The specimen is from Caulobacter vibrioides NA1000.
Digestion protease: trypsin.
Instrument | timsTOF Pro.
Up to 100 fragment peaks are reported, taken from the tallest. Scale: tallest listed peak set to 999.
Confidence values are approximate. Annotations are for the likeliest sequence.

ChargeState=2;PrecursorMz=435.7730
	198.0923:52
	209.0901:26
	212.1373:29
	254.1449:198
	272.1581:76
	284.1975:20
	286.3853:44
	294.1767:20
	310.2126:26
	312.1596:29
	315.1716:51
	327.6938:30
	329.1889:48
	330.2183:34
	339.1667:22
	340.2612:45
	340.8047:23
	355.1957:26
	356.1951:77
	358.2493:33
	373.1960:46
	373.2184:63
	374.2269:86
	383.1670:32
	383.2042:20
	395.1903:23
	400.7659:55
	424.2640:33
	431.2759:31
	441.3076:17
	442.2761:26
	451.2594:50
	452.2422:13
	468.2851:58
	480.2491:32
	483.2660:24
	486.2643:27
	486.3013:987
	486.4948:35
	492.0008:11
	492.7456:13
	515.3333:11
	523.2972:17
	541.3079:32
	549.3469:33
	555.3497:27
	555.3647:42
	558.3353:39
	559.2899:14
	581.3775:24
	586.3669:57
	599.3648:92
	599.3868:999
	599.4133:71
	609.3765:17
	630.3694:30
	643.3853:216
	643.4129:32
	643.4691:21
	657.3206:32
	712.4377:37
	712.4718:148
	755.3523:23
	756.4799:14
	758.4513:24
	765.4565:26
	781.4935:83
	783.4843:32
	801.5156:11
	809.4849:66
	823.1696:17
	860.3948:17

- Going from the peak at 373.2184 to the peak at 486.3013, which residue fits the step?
  It works out to 113.0829, which fits leucine or isoleucine (L/I) (residue mass 113.0841).

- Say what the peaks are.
  b3-H2O at 254.1449 | b3 at 272.1581 | internal LII at 340.2612 | y3-NH3 at 356.1951 | y3 at 373.2184 | internal LIIT at 441.3076 | y4-H2O at 468.2851 | y4 at 486.3013 | y5-H2O at 581.3775 | y6 at 712.4718 | y7-H2O at 781.4935

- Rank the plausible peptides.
  ASLIITPR
Probability correct: 0.99
Other contenders: none

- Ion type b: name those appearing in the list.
  b3.

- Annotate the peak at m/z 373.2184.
  Identity of m/z 373.2184: y3 - the last 3 residues (TPR), charge 1+.

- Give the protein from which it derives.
  TonB-dependent outer membrane receptor ChvT (chvT, A0A0H3CCA6), residues 836 to 843.

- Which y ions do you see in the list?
  y3, y4 and y6.